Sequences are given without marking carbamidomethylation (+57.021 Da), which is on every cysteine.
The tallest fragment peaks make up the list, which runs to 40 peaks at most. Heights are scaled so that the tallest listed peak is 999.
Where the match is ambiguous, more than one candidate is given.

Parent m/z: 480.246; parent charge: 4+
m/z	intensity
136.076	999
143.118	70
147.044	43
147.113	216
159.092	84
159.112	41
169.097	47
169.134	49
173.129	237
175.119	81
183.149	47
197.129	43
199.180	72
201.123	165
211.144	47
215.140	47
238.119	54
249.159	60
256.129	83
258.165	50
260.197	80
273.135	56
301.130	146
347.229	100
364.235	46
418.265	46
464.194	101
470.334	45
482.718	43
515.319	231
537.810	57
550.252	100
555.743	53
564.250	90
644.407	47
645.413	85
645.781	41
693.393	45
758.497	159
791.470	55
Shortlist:
  YYHYLYSHYLPASLK (confidence 0.99)
Molecular formula: C95H128N20O23; Calculated monoisotopic mass: 1916.9461 Da; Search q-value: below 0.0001; From protein: Exostosin-1 (EXT1, Q16394); Protein's organism: Homo sapiens; Residues whose order the peaks leave open: Y1-H3, Y4-H8
Assignments:
136.076	999	Imm-Y
143.118	70	none
147.044	43	none
147.113	216	y1
159.092	84	none
159.112	41	none
169.097	47	int(PA)
169.134	49	none
173.129	237	none
175.119	81	none
183.149	47	int(LP-CO)
197.129	43	none
199.180	72	none
201.123	165	y4-NH3++
211.144	47	int(LP)
215.140	47	none
238.119	54	int(PAS-H2O)
249.159	60	y5-H2O++
256.129	83	int(PAS)
258.165	50	y5++
260.197	80	y2
273.135	56	int(YH-CO)
301.130	146	int(YH)
347.229	100	y3
364.235	46	none
418.265	46	y4
464.194	101	b3
470.334	45	none
482.718	43	none
515.319	231	y5
537.810	57	none
550.252	100	none
555.743	53	none
564.250	90	b8++
644.407	47	none
645.413	85	none
645.781	41	b9++
693.393	45	none
758.497	159	none
791.470	55	y7

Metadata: Source species: Homo sapiens. Peptides were produced with trypsin as the protease. Recorded with HCD fragmentation (instrument: Q Exactive Plus).